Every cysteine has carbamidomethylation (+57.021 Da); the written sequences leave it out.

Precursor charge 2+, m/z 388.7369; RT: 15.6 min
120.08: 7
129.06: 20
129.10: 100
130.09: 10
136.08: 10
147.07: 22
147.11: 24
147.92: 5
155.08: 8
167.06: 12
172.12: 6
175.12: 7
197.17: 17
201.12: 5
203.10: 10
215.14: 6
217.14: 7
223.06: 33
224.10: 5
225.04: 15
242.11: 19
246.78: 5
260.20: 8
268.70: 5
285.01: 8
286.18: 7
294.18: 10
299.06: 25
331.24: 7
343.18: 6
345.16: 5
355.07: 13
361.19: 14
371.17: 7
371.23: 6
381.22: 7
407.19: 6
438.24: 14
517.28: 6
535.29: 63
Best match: KIPGSFK
Conf.: near certain, 99%
Mods: none; Mass error: +0.0 ppm; Measured neutral mass: 775.459 Da; Order not shown by the fragments: K1-I2
Ions assigned: 147.11 y1, 294.18 y2, 381.22 y3, 438.24 y4, 535.29 y5, 129.10 y1-H2O, 130.09 y1-NH3, 517.28 y5-H2O, 224.10 PGS-H2O internal, 242.11 PGS internal, 120.08 imm(F)

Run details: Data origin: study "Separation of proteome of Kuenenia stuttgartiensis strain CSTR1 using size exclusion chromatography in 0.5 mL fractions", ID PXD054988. Organism of origin: Candidatus Kuenenia stuttgartensis. Sample conditions: run type: fraction series; strain: CSTR1; material: cell extract; extract: size exclusion fraction F18 (0.5 mL); fraction: F18. Peptides were generated by digestion with trypsin. These are HCD spectra acquired on Orbitrap Fusion.